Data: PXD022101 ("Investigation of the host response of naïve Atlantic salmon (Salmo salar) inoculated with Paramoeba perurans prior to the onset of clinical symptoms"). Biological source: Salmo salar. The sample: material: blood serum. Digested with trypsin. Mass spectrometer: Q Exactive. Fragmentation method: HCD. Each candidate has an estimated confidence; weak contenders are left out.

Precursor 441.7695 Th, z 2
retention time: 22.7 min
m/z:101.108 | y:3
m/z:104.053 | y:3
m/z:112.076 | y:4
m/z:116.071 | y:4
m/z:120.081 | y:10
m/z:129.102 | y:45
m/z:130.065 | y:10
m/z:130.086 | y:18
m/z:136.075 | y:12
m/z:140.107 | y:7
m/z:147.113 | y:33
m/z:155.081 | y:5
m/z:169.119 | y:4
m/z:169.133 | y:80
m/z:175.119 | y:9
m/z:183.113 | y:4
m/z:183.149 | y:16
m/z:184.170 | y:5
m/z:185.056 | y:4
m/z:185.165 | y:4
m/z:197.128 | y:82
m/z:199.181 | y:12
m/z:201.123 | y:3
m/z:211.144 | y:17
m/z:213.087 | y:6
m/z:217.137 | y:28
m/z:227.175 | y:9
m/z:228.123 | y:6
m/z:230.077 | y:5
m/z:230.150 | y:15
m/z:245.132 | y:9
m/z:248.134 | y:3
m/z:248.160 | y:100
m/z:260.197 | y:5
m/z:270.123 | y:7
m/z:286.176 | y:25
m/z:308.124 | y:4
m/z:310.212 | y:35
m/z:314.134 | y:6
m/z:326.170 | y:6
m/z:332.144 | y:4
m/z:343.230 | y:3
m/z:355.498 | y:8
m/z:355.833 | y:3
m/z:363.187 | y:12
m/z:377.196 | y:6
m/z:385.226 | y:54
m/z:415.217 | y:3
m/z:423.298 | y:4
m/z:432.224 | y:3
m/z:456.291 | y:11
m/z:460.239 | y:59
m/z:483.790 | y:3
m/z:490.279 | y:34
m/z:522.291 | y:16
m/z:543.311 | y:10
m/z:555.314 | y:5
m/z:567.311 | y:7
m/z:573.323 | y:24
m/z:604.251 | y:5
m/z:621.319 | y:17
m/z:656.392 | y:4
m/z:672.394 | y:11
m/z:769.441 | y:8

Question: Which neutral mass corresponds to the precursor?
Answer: Using (m/z − 1.00728) × 2, the mass is 881.524 Da.

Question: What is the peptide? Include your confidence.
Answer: {"IPVIPN(deam)TK": 0.99}

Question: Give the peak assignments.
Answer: {"y(1)": 147.11, "y(2)": 248.16, "y(3)": 363.19, "y(4)": 460.24, "y(5)": 573.32, "y(6)": 672.39, "y(7)": 769.44, "y(7)(2+)": 385.23, "b(2)": 211.14, "b(3)": 310.21, "b(4)": 423.30, "y(1)-18": 129.10, "y(1)-17": 130.09, "y(2)-18": 230.15, "y(5)-18": 555.31, "a(2)": 183.15, "internal PV-28": 169.13, "internal PV": 197.13, "internal PN(deam)": 213.09, "internal PN(deam)T": 314.13, "internal IPN(deam)": 326.17, "internal PVIPN(deam)": 522.29, "imm K": 101.11}

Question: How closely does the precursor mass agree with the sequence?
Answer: The m/z should be 441.7684 in theory, so the error is +2.5 ppm.

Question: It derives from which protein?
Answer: Complement factor H (LOC106595673, A0ABM3CBC1), residues 523 to 530 (other genes whose proteins hold it: 1).

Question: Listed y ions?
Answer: y1, y2, y3, y4, y5, y6 and y7.

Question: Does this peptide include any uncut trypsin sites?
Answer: None.